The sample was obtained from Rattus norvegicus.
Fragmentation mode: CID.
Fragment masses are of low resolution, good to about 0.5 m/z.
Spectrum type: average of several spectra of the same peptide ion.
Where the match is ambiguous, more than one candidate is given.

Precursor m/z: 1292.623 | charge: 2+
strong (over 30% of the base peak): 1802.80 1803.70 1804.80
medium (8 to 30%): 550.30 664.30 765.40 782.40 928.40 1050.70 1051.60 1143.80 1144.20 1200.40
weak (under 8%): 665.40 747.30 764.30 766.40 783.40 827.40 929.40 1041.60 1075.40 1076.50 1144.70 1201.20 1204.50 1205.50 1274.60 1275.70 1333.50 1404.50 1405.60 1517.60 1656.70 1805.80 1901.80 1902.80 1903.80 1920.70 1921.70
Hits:
1) NAIGEPTVPSTLAEEFTYNPFMR - 0.99
Molecular formula: C116H174N28O37S | Monoisotopic mass: 2583.2315 Da | Explained intensity: 78% | Bond coverage: 14 of 22 | Stretches of unproven order: N1-A2, G4-E5, P6-T7, P9-T11, P20-R23
Ions assigned: 550.30 y_4, 664.30 y_5, 764.30 b_8-H2O, 765.40 b_8-NH3, 766.40 b_8-NH3 isotope, 782.40 b_8, 783.40 b_8 isotope, 827.40 y_6, 928.40 y_7, 929.40 y_7 isotope, 1041.60 y_18-H2O 2+, 1050.70 y_18 2+, 1075.40 y_8, 1076.50 y_8 isotope, 1143.80 y_20 2+, 1200.40 y_21 2+, 1204.50 y_9, 1205.50 y_9 isotope, 1333.50 y_10, 1404.50 y_11, 1405.60 y_11 isotope, 1517.60 y_12, 1656.70 b_16, 1802.80 y_15, 1803.70 y_15 isotope, 1901.80 y_16, 1902.80 b_18-H2O